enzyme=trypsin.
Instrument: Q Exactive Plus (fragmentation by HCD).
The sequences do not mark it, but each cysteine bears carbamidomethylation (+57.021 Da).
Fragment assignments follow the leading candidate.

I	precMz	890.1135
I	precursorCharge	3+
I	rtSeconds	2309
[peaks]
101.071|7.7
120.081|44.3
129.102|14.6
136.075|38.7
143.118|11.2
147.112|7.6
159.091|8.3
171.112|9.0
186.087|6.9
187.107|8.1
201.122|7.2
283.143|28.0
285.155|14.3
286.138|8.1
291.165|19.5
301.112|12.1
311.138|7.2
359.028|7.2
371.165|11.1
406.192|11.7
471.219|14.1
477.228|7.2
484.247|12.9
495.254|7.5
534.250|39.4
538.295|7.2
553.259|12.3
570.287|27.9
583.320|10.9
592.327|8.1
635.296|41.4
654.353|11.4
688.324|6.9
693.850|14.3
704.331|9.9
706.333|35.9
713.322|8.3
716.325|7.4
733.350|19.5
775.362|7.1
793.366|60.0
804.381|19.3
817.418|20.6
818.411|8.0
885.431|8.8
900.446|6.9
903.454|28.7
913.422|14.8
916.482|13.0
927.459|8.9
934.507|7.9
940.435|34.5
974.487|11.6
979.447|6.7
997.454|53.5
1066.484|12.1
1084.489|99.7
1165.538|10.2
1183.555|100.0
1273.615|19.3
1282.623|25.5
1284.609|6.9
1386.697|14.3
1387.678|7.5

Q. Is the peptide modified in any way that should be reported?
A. Negative.

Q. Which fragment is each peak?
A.
y1: 147.11
y3: 291.17
y4: 406.19
y5: 477.23
y6: 534.25
y7: 635.30
y8: 706.33
y9: 793.37
y10: 940.44
y11: 997.45
y12: 1084.49
y13: 1183.56
y14: 1282.62
b2: 171.11
b3: 286.14
b5: 471.22
b6: 570.29
b7: 733.35
b8: 804.38
b9: 903.45
b10: 974.49
b13: 1273.62
b14: 1386.70
y1-H2O: 129.10
y8-H2O: 688.32
y9-H2O: 775.36
y11-H2O: 979.45
y12-H2O: 1066.48
y13-H2O: 1165.54
b6-NH3: 553.26
b7-NH3: 716.33
a2: 143.12
GQ internal: 186.09
VS internal: 187.11
GQV internal: 285.16
DGQ internal: 301.11
AQGN internal: 371.17
immonium Q: 101.07
immonium F: 120.08
immonium Y: 136.08

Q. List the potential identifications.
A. GLDGQVYAVAQGNLVVSGFSATGADGSK (99%)